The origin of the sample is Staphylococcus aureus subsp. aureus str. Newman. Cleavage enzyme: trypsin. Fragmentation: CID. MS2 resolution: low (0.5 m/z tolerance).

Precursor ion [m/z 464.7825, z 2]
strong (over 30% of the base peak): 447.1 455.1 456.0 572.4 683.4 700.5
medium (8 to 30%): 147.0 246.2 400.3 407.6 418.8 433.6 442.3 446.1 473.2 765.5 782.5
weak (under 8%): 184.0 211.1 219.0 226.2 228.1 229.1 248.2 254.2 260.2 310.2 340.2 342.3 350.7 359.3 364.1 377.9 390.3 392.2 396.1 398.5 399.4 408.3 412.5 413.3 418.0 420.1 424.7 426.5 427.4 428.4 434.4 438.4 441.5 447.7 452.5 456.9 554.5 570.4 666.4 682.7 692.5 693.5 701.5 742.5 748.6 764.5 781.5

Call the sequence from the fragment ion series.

From precursor m/z 464.7825 and charge 2+, the neutral mass comes to 927.550 Da.

y ions read from the C-terminal end; the starting point is water plus a proton (19.018):
y1 147.0: +128.0 = K/Q
y2 246.2: +99.2 = V
y3 359.3: +113.1 = L/I
y4 473.2: +113.9 = N
y5 572.4: +99.2 = V
y6 700.5: +128.1 = K/Q
What remains between the final y ion and the whole peptide (MH+)? 228.1 = maybe D + L/I, or E + V, or M + P, or N + N; order not shown

b ladder (N-terminus first), start = proton (1.007):
b ion 570.4: +569.4 = residues not identified by this step
b ion 683.4: +113.0 = L/I
b ion 782.5: +99.1 = V
Interval from the last b ion to the full peptide (MH+ less H2O): 128.0 = K/Q

The steps fix <gap 228.1>(K/Q)VNLV(K/Q), where a mass stands for residues that they leave open. Each L may be isoleucine.

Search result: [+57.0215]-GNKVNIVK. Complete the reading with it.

[+57.0215]-GN accounts for the 228.1 gap (calc. 228.086).
Calculated mass 927.550 Da; observed 927.550 Da.

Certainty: fairly confident
Peak labels: y1 147.0 | b2-H2O 211.1 | y2-H2O 228.1 | y2 246.2 | b3-NH3 340.2 | y3 359.3 | precursor-H2O²⁺ 456.0 | y4 473.2 | b5 570.4 | y5 572.4 | b6-NH3 666.4 | b6 683.4 | y6 700.5 | y6 13C 701.5 | b7-H2O 764.5 | b7-NH3 765.5 | b7 782.5